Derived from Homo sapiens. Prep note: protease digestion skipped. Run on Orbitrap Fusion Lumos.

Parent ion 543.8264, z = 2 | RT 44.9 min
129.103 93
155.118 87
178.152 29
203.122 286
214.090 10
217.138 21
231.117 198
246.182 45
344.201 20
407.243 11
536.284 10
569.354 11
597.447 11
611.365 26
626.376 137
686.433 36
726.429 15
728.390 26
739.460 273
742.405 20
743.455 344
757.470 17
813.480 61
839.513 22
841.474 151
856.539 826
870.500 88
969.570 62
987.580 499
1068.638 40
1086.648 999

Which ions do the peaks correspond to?
1086.648 [precursor]; 856.539 [y8]; 987.580 [y9]; 743.455 [y7]; 203.122 [a2]; 231.117 [b2]; 841.474 [b8]; 969.570 [b9]; 813.480 [a8]; 246.182 [y2]; 686.433 [y6]; 728.390 [b7]; 839.513 [y8-NH3]; 344.201 [b3]; 726.429 [y7-NH3]

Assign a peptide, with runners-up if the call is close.
VMLGGRNIKV (very strong)

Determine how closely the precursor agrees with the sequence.
A theoretical m/z of 543.8262 puts the error at +0.3 ppm.